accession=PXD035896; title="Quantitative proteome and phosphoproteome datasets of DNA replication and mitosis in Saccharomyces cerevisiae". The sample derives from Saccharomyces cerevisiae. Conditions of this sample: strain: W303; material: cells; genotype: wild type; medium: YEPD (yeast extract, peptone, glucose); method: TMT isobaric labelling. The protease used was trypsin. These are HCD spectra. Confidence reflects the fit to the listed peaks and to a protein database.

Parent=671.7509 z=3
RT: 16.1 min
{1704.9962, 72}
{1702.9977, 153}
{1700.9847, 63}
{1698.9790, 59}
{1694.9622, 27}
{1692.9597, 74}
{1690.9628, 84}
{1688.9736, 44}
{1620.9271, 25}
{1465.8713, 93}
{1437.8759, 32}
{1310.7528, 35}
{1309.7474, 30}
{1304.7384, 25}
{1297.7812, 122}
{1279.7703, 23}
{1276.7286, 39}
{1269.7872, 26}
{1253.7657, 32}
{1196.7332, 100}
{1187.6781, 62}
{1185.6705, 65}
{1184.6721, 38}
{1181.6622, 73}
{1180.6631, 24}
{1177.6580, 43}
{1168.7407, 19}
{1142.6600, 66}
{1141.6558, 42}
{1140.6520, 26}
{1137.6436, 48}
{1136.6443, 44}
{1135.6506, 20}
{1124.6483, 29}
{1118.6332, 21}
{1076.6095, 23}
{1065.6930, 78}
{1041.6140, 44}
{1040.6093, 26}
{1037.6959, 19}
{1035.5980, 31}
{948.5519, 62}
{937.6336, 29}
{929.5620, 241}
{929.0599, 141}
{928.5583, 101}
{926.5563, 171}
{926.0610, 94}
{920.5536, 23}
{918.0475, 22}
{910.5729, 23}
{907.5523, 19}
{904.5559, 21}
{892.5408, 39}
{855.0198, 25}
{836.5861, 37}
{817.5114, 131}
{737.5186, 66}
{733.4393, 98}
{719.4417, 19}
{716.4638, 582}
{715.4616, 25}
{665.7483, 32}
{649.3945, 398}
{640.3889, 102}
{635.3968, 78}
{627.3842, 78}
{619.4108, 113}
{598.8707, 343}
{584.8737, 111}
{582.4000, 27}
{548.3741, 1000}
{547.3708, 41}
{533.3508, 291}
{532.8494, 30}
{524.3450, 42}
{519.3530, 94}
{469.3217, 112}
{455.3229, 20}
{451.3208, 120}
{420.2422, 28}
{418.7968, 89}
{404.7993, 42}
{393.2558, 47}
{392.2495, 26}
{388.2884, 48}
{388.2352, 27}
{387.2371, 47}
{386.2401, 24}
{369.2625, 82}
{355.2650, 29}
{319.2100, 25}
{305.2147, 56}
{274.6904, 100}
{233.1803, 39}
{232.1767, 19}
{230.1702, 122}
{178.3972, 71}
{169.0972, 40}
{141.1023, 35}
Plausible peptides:
- [TMTpro]-K[TMTpro]VTQMTPAPK[TMTpro] (confidence 99%)
Mass error: +1.7 ppm
From protein: Large ribosomal subunit protein eL36B (RPL36B, O14455)
Location: 16-25
Organism: Saccharomyces cerevisiae
Observed mass: 2012.231 Da
Ion assignments: internal PA-CO (141.10), internal PA (169.10), y2++ (274.69), cleaved tag (305.21), b1++ (369.26), b2++ (418.80), y1 (451.32), b3++ (469.32), b4-H2O++ (524.35), b4++ (533.35), y2 (548.37), b5++ (598.87), y3 (619.41), b6-H2O++ (640.39), b6++ (649.39), precursor-H2O+++ (665.75), y4 (716.46), b8++ (733.44), b1 (737.52), y5 (817.51), b2 (836.59), b3 (937.63), y6 (948.55), a4 (1037.70), b4 (1065.69), y7 (1076.61), a5 (1168.74), y8 (1177.66), b5 (1196.73), a6 (1269.79), y9 (1276.73), b6-H2O (1279.77), b6 (1297.78), a8 (1437.88), b8 (1465.87)